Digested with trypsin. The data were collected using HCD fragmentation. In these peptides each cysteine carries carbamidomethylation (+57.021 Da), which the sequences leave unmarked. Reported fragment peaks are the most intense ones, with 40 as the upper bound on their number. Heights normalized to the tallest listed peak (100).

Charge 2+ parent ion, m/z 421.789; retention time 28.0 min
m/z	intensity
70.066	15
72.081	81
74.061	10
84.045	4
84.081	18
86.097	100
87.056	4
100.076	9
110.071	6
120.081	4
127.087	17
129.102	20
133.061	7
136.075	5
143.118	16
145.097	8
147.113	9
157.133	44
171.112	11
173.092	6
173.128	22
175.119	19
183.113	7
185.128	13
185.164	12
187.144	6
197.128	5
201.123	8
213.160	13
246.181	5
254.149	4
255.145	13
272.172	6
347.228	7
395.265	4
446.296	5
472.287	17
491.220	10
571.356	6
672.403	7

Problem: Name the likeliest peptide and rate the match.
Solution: AIVIVTVK [near certain]

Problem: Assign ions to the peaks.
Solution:
mz,ion
72.081,immonium V
74.061,immonium T
84.081,immonium K-NH3
86.097,immonium L/I
129.102,y1-H2O
147.113,y1
157.133,a2
173.128,internal VT-CO
183.113,internal VT-H2O
185.128,b2
185.164,internal IV-CO
201.123,internal VT
213.160,internal IV
246.181,y2
347.228,y3
446.296,y4

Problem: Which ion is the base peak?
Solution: The peak at m/z 86.097 is the ion immonium L/I, which here means the immonium ion of leucine or isoleucine.

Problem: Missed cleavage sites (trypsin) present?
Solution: No missed cleavages.

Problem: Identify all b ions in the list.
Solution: b2.

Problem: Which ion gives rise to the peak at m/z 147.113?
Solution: The peak at m/z 147.113 is the ion y1, which here means the last residue (K), charge 1+.